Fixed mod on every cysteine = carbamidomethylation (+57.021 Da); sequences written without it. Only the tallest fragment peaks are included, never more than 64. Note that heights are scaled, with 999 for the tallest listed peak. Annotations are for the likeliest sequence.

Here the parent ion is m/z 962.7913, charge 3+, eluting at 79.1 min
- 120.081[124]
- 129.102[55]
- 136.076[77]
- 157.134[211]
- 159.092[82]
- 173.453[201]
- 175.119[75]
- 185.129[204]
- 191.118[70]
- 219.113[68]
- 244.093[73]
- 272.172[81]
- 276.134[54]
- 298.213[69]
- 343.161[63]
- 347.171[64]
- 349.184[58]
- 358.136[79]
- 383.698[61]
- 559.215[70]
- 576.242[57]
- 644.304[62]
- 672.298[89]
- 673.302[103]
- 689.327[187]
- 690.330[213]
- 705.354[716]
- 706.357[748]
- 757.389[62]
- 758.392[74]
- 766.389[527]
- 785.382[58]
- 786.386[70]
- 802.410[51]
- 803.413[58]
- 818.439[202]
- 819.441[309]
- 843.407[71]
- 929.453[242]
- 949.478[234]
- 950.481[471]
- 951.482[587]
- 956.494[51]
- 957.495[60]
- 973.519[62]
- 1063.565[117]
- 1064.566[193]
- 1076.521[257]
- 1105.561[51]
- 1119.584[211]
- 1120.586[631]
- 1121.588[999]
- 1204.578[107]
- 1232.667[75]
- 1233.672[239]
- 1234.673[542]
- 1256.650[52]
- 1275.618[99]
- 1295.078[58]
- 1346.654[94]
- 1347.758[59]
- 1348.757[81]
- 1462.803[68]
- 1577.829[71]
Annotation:
175.119,y1
272.172,y2
766.389,y6
383.698,y6++
929.453,y7
1076.521,y8
1204.578,y9
1275.618,y10
1346.654,y11
1295.078,y21++
185.129,b2
298.213,b3
157.134,a2
347.171,int AQF
120.081,F immonium
136.076,Y immonium
159.092,W immonium
Hits:
1) AIICTDVGQHQMWAAQFYPFSYPR: highly likely, 90%
Calculated mass: 2885.3418 Da
Intensity explained: 22%
Backbone bonds with an ion: 10 of 23
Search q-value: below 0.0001
Protein: Acetolactate synthase (ilvI, A0AA86ALN4)
Neutral mass: 2885.352 Da
Residues the ladder does not order: A1-I2, C4-W13, P19-Y22

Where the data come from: The study covers Sulfurospirillum multivorans and Sulfurospirillum cavolei NBRC 109482. Conditions of this sample: material: cells; extract: crude extract, short SDS gel cleanup. The protein sample was treated with trypsin for digestion. How were the spectra acquired? On Orbitrap Fusion, using HCD.